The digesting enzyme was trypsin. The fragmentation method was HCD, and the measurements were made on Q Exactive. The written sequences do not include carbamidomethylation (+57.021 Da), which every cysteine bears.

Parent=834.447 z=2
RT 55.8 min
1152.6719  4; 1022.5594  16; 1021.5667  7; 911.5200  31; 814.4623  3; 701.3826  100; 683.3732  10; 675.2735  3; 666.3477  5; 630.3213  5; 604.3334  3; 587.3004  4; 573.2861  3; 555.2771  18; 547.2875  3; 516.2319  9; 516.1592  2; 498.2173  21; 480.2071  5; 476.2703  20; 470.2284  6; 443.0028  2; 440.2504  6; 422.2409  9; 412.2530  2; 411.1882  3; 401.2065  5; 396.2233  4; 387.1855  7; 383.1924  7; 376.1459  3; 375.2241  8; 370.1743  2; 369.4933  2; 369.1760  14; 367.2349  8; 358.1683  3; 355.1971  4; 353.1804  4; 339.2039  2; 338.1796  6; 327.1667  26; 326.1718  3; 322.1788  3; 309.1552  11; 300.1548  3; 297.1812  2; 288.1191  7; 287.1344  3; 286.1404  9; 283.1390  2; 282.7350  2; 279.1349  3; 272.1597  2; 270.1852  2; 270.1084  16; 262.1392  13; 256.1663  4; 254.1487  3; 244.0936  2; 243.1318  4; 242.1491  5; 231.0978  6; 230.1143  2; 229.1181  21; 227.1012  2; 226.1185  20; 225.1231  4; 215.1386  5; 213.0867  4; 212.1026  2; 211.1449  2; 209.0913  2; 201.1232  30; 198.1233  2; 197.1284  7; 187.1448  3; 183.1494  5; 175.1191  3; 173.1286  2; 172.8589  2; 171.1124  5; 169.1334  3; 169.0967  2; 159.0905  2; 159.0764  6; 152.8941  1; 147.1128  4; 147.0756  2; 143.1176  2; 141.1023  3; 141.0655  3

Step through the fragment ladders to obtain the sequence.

Since the precursor at m/z 834.447 has charge 2+, its neutral mass is 1666.879 Da.

y ladder as read from the C-terminus, with water plus a proton (19.018) as the base:
y1 147.1128: +128.0950 = K
y2 262.1392: +115.0264 = D
y3 375.2241: +113.0849 = L/I
y4 476.2703: +101.0462 = T
y5 604.3334: +128.0631 = Q
y6 701.3826: +97.0492 = P
y7 814.4623: +113.0797 = L/I
y8 911.5200: +97.0577 = P
y10 1152.6719: +241.1519 = perhaps L/I + Q (order unknown)
Beyond the last y ion, up to the whole peptide (MH+): 515.21 = an unresolved gap

The b-ion series, read from the N-terminus, with a start of 1.007 (one proton):
b2 229.1181: +228.1108 = perhaps D + L/I, or E + V, or M + P (order unknown)
b3 286.1404: +57.0223 = G
b4 387.1855: +101.0451 = T
b5 516.2319: +129.0464 = E

What the steps support is [gap 228.1108]GTE[gap 241.1519]PLPQTLDK; they leave the rest open. Leu and Ile weigh the same, so both are written L.

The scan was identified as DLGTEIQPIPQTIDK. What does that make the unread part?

228.1108 = DL (calculated 228.111)
241.1519 = IQ (calculated 241.143)
Peptide mass: 1666.878 Da (calculated).

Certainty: 99%
Fragment matches:
147.1128  y1
262.1392  y2
375.2241  y3
476.2703  y4
604.3334  y5
701.3826  y6
814.4623  y7
911.5200  y8
1152.6719  y10
229.1181  b2
286.1404  b3
387.1855  b4
516.2319  b5
587.3004  y5-NH3
683.3732  y6-H2O
1021.5667  y9-H2O
1022.5594  y9-NH3
369.1760  b4-H2O
498.2173  b5-H2O
201.1232  a2
141.0655  internal-GT-H2O
143.1176  internal-LG-CO
159.0764  internal-GT
171.1124  internal-LG
183.1494  internal-PI-CO
187.1448  internal-TI-CO
197.1284  internal-TI-H2O
198.1233  internal-QP-CO
211.1449  internal-PI
212.1026  internal-QT-H2O
213.0867  internal-TE-H2O
215.1386  internal-TI
225.1231  internal-EI-H2O
226.1185  internal-QP
230.1143  internal-QT
231.0978  internal-TE
242.1491  internal-IQ
243.1318  internal-EI
254.1487  internal-LGT-H2O
270.1084  internal-GTE-H2O
272.1597  internal-LGT
288.1191  internal-GTE
309.1552  internal-PQT-H2O
327.1667  internal-PQT
339.2039  internal-IQP
440.2504  internal-IPQT
555.2771  internal-PQTID